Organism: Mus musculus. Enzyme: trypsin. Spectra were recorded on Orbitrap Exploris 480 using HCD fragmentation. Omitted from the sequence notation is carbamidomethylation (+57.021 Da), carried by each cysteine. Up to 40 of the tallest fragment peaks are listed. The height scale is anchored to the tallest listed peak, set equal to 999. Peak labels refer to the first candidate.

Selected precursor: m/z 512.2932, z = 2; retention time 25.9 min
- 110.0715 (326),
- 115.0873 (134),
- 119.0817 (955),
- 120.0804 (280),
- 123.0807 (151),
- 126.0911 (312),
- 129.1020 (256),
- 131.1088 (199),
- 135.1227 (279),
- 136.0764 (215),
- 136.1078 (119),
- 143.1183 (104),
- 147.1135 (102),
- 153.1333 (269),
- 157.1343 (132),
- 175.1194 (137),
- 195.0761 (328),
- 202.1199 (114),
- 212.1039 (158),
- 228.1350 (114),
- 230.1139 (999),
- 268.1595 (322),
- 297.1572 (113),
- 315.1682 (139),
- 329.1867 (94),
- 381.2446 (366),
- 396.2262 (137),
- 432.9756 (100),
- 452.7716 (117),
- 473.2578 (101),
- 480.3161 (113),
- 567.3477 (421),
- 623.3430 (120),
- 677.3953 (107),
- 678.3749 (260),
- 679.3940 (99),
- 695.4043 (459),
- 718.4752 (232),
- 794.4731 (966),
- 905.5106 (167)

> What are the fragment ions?
135.1227 (y1-H2O), 136.1078 (y1-NH3), 153.1333 (y1), 202.1199 (a2), 212.1039 (b2-H2O), 228.1350 (internal-QV), 230.1139 (b2), 268.1595 (y2), 297.1572 (internal-VQS-H2O), 315.1682 (internal-VQS), 329.1867 (b3), 381.2446 (y3), 480.3161 (y4), 567.3477 (y5), 677.3953 (y6-H2O), 678.3749 (y6-NH3), 695.4043 (y6), 794.4731 (y7), 905.5106 (y8-NH3)

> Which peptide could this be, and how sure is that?
TQVQSVIDK(+6)
Confidence: very high, 99%
Other possibilities: -

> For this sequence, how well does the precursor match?
The calculated m/z comes out at 512.2925, for an error of +1.5 ppm.